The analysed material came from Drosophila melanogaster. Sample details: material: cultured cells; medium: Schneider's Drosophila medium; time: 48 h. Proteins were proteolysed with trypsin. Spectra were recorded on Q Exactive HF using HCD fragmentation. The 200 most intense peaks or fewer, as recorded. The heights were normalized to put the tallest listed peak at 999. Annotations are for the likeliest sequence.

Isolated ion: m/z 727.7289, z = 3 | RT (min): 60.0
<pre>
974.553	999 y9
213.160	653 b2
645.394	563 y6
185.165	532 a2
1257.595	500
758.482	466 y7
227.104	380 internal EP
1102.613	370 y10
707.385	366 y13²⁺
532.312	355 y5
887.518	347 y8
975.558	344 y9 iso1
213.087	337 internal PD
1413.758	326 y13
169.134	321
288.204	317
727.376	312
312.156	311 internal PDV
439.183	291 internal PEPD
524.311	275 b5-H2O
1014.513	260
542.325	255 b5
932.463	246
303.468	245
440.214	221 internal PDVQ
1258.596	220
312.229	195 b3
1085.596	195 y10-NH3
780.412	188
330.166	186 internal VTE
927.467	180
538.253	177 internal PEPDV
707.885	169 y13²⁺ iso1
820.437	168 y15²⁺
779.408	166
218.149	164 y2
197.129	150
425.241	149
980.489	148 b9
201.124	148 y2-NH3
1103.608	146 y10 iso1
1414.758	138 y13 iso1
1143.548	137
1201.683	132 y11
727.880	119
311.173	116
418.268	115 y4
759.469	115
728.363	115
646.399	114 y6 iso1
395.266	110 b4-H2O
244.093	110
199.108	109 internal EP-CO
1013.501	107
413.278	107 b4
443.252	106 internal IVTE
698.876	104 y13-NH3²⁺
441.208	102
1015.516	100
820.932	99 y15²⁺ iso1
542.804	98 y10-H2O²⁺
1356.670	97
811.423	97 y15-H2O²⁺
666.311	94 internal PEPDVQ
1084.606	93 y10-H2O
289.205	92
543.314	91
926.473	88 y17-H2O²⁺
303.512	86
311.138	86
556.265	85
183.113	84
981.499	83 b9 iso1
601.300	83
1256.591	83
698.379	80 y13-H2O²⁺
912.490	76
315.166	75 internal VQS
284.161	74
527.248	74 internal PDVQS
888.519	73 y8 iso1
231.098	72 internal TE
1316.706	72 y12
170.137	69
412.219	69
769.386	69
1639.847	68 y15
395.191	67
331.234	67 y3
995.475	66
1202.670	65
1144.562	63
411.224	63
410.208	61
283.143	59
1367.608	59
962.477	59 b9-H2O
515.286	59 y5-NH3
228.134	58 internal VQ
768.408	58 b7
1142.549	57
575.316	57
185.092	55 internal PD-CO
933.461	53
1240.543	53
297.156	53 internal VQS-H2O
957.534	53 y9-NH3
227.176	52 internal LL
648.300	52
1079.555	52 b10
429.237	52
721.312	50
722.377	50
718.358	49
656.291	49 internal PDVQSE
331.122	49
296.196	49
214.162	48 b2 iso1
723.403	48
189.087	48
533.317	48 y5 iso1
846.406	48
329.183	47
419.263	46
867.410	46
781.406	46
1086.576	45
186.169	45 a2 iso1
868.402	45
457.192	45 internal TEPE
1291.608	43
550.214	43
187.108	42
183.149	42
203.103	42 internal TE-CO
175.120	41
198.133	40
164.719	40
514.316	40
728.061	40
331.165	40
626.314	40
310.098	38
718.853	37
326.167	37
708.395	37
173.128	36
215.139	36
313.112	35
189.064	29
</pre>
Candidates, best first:
- VIVTEPEPDVQSELLNSLAK (99%)
PTMs: none
Formula: C96H161N23O34
Calculated mass: 2180.1576 Da
Precursor error: +3.3 ppm
Bond coverage: 16 of 19
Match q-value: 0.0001
Protein's organism: Drosophila melanogaster
Stretches of unproven order: V1-I2, P6-E7, A19-K20